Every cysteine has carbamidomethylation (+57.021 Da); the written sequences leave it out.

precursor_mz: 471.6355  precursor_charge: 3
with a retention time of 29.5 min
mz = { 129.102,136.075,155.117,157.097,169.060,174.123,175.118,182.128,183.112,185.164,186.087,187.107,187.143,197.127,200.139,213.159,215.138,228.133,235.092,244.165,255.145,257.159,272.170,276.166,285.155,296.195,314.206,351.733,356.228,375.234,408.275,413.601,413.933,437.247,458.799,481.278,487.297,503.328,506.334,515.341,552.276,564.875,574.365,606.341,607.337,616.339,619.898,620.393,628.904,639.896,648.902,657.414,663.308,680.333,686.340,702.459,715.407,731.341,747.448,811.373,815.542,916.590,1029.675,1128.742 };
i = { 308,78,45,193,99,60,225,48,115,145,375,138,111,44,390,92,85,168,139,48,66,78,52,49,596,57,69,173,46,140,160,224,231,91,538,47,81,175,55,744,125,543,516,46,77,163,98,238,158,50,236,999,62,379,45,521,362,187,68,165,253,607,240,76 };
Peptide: VGQVITIKAKVTR (firm, 99%)
PTMs: none
Formula: C63H117N19O17
Calculated mass: 1411.8875 Da
Intensity explained: 74%
Source protein: Acetyl-coenzyme A thioesterase (ACOT12, Q8WYK0)
Location: 67-79
Measured neutral mass: 1411.885 Da
Residues the ladder does not order: none
Peaks accounted for:
ion	m/z
a2	129.102
b2	157.097
y1	175.118
int(VI-28)	185.164
int(GQ)	186.087
int(IT-28)	187.143
int(IT-18)	197.127
int(KA)	200.139
int(VI)	213.159
int(IT)	215.138
int(QV)	228.133
a3	257.159
y2	276.166
b3	285.155
int(VIT-18)	296.195
int(VIT)	314.206
y6^2	351.733
y3	375.234
y7^2	408.275
y8^2	458.799
y4	503.328
y9-18^2	506.334
y9^2	515.341
y10^2	564.875
y5	574.365
b12^2	619.898
y11-17^2	620.393
y11^2	628.904
y12-17^2	648.902
y12^2	657.414
y6	702.459
y7	815.542
y8	916.590
y9	1029.675
y10	1128.742

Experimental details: The biological material was derived from Homo sapiens. Protease used: trypsin. Fragmentation by HCD.